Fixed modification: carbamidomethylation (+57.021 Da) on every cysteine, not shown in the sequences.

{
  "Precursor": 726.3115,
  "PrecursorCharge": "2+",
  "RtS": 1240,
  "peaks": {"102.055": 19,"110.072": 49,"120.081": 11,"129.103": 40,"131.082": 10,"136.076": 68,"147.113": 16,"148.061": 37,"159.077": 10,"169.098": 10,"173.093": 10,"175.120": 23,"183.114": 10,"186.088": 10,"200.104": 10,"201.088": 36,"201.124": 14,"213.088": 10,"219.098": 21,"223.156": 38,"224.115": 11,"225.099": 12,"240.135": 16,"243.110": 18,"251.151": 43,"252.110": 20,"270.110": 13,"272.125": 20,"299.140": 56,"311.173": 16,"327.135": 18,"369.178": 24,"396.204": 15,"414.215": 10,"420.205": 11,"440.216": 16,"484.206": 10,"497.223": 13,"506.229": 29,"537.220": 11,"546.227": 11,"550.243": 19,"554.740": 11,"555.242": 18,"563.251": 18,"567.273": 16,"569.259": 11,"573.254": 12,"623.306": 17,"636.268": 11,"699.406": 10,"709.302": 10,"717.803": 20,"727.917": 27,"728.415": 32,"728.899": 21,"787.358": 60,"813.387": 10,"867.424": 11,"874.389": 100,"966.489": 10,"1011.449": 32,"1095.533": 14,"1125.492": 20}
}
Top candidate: YYNHSGYFGGMR
ID confidence: 0.99
Lower-ranked matches: nothing close
Modified residues: none | Precursor error: -0.3 ppm | Intensity explained: 46% | Bond coverage: 7 of 11 | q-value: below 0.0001 | Measured neutral mass: 1450.608 Da
Peak annotations: 874.39 [y8], 136.08 [Imm-Y], 787.36 [y7], 299.14 [a2], 110.07 [Imm-H], 1011.45 [y9], 506.23 [y9++], 175.12 [y1], 717.80 [precursor-NH3++], 252.11 [internal-NH], 1125.49 [y10], 550.24 [y5-NH3], 563.25 [y10++], 327.14 [b2], 567.27 [y5], 497.22 [y9-H2O++], 225.10 [internal-HS], 120.08 [Imm-F], 554.74 [y10-NH3++], 420.21 [y4], 636.27 [y11-NH3++], 224.12 [internal-NH-CO]

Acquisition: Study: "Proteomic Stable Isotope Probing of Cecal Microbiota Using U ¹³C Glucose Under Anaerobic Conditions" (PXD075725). The sample: organism: mouse cecal microbiota; treatment: 100% U-13C glucose labelling; medium: deoxygenated M9 medium with 0.3 g/L sodium thioglycolate; setting: anaerobic incubation. Digestion: trypsin. Fragment spectra were generated by HCD and measured on Orbitrap Fusion Lumos.